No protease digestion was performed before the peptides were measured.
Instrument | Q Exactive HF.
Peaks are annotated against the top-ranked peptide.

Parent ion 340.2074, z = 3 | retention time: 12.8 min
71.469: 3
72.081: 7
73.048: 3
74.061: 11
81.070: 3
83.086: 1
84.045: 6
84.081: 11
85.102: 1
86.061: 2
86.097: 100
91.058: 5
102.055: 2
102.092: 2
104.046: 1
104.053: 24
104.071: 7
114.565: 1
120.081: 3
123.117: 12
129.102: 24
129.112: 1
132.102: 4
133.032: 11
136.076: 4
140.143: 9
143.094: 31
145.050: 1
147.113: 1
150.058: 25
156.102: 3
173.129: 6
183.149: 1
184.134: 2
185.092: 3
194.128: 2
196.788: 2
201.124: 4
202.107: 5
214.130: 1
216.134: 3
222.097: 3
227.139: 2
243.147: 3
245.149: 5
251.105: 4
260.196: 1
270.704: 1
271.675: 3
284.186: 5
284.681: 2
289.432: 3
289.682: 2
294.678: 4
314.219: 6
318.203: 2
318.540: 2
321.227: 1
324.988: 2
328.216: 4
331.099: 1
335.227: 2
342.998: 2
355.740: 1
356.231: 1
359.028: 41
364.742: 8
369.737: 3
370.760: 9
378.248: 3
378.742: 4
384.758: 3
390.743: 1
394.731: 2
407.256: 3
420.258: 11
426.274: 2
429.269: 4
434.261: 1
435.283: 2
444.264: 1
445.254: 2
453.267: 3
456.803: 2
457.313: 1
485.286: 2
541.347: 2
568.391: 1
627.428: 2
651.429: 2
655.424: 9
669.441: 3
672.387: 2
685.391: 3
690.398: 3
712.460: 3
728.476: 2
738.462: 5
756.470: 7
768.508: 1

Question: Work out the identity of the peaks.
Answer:
Imm-L/I: 86.10
y1: 150.06
Imm-M: 104.05
Imm-K-NH3: 84.08
Imm-T: 74.06
b6: 655.42
a2: 173.13
b2: 201.12
b6^2: 328.22
y2: 251.11
y6: 690.40
b5^2: 271.68
b7^2: 384.76
y8^2: 453.27
b8^2: 435.28
b8-H2O^2: 426.27
a6: 627.43
y6-H2O: 672.39
b7: 768.51
y8-H2O^2: 444.26

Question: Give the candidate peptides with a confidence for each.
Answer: ISKGRILTM (0.98)

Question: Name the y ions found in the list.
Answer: y1, y2, y6 and y8.

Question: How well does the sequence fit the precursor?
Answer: Compared with the calculated m/z (340.2074), the error amounts to -0.1 ppm.

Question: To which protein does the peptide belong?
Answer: Stabilin-1 (STAB1, Q9NY15), residues 590 to 598.

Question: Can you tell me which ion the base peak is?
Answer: It is Imm-L/I at m/z 86.097: the immonium ion of leucine or isoleucine.